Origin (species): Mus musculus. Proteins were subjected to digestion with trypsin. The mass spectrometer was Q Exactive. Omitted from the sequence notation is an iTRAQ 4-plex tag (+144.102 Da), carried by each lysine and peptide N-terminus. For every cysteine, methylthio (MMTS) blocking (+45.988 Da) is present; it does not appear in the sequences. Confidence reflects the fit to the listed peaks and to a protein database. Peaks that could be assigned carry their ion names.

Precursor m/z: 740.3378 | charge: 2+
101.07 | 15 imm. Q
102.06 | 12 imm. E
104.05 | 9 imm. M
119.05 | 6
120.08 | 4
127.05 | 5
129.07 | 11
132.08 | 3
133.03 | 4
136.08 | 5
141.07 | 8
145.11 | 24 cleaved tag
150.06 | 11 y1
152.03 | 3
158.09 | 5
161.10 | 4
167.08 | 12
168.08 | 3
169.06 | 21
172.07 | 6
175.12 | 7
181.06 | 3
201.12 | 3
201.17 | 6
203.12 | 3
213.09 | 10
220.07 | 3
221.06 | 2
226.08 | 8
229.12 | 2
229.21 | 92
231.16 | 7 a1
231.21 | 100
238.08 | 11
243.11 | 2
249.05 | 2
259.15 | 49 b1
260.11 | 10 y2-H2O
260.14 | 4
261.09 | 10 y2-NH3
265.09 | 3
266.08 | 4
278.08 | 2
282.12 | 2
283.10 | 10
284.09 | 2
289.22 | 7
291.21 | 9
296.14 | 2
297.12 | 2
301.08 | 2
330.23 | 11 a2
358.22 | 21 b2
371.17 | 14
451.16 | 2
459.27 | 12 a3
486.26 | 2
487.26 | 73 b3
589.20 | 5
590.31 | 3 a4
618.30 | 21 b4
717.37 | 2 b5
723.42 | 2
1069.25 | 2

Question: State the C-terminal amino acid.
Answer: It is methionine (M).

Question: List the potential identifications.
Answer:
- NVEMVEGNQGQM, probability 99%

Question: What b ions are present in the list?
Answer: b1, b2, b3, b4 and b5.

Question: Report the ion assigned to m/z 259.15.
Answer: The signal at m/z 259.15 is annotated b1: the first residue (N), charge 1+.